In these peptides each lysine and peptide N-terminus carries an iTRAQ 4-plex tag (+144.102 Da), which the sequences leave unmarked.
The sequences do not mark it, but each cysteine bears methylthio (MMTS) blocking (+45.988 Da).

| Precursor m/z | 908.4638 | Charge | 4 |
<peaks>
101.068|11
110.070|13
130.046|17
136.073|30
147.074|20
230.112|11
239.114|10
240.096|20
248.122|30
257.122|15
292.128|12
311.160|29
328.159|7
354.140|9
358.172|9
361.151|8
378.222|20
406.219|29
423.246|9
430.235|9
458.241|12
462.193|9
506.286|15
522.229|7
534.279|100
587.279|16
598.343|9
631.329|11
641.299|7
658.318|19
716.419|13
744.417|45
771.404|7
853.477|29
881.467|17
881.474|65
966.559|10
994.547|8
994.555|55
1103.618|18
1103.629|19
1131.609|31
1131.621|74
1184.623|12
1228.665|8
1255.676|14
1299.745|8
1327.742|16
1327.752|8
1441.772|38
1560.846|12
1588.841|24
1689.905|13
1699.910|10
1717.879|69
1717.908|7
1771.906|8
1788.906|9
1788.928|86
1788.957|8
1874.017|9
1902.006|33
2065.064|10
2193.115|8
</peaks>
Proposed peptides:
1. GGFQPLHLHPVNFEALYQQAQTQQQNYTTQ (99%)
Modifications: only the fixed ones; Calculated mass: 3629.7773 Da; Explained intensity: 77%; From protein: Protein-export protein SecB (secB, B5EKH2); Position in protein: 120-149; Organism: Acidithiobacillus ferrooxidans
Peak annotations:
147.07	y1 +Q
248.12	y2 +T
406.22	b3 +GGF
534.28	b4 +Q
631.33	b5 +P
744.42	b6 +L
881.47	b7 +H
994.56	b8 +L
1131.62	b9 +H
1228.67	b10 +P
1327.74	b11 +V
1441.77	b12 +N
1588.84	b13 +F
1717.88	b14 +E
1788.93	b15 +A
1902.01	b16 +L
2065.06	b17 +Y
2193.12	b18 +Q
230.11	y2-H2O
1771.91	b15-NH3
378.22	a3
506.29	a4
716.42	a6
853.48	a7
966.56	a8
1103.62	a9
1299.75	a11
1560.85	a13
1874.02	a16
257.12	internal-QQ
292.13	internal-YQ
328.16	internal-QQA
358.17	internal-QTQ
458.24	internal-PVNF
462.19	internal-NFEA
587.28	internal-PVNFE
598.34	internal-PLHLH
658.32	internal-PVNFEA
110.07	imm. H
136.07	imm. Y

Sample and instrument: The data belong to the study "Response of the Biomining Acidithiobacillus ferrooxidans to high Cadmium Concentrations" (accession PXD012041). Source species: Acidithiobacillus ferrooxidans ATCC 53993. Sample conditions: strain: ATCC 53993; material: cells; itraq mix: control (114), adapted to 100 mM CdSO4 (115), 60 min shock in 75 mM CdSO4 (116). Digestion protease: trypsin. The measurements were made on TripleTOF 5600.